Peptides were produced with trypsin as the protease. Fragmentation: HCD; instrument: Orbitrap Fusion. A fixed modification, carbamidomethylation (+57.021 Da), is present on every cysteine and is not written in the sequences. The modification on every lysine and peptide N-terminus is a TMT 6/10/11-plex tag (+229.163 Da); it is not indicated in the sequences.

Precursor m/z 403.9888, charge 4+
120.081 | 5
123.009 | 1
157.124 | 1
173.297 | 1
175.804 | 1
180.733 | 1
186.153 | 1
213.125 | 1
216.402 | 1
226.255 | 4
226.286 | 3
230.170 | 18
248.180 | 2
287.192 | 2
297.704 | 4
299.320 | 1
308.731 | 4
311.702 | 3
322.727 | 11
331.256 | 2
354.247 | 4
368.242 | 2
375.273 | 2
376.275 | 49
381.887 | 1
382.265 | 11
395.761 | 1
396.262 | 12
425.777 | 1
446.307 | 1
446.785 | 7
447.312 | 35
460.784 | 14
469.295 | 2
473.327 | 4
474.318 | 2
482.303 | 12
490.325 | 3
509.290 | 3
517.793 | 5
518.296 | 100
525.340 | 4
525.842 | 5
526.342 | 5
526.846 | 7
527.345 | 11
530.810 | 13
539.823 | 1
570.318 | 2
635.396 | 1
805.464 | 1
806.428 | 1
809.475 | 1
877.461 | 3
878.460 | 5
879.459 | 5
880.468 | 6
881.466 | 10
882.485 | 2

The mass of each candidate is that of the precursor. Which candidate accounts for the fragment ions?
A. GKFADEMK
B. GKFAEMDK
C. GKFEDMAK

Choice C (GKFEDMAK).

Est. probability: 99%
Fragment ions: 518.296 b5^2+, 376.275 y1, 447.312 y2, 230.170 whole tag, 460.784 b4^2+, 396.262 b3^2+, 322.727 b2^2+, 120.081 immonium F, 509.290 b5-18^2+, 287.192 b1